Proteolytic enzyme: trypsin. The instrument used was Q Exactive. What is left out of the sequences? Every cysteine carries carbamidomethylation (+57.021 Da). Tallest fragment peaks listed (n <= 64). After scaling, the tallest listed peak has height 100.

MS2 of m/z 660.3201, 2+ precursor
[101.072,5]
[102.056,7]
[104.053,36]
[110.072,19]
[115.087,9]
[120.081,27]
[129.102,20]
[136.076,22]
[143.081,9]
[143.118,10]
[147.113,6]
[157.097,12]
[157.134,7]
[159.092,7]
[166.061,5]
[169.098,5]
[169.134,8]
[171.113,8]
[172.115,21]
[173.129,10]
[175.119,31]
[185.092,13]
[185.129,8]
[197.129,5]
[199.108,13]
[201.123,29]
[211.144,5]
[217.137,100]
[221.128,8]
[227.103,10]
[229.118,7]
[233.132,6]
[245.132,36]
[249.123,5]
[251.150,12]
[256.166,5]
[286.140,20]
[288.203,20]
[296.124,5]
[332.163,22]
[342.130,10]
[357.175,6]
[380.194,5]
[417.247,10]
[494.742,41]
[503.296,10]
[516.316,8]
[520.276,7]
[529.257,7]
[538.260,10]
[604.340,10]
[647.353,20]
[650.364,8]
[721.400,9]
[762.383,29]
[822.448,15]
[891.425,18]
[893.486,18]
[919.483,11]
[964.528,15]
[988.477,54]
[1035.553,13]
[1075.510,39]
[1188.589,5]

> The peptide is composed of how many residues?
The peptide is 11 residues long.

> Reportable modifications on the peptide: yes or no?
No.

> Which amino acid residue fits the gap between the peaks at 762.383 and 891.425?
The gap comes to 129.042. The residue that fits is glutamate (E), residue mass 129.043.

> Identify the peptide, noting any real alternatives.
MLSPEDMVELR
Confidence in the match: confident

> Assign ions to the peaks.
175.119 is y1, 288.203 is y2, 417.247 is y3, 516.316 is y4, 647.353 is y5, 762.383 is y6, 891.425 is y7, 988.477 is y8, 494.742 is y8^2, 1075.510 is y9, 538.260 is y9^2, 1188.589 is y10, 245.132 is b2, 332.163 is b3, 529.257 is y9-H2O^2, 217.137 is a2, 157.097 is int(SP-CO), 173.129 is int(LS-CO), 185.092 is int(SP), 199.108 is int(PE-CO), 201.123 is int(LS), 227.103 is int(PE), 229.118 is int(VE), 342.130 is int(PED), 102.056 is imm(E), 104.053 is imm(M)
Likely also present: DGLAAATAFVSAAR [z=2] - 286.140 is b3, 357.175 is b4, 503.296 is y5, 650.364 is y6, 721.400 is y7, 822.448 is y8, 893.486 is y9, 964.528 is y10, 1035.553 is y11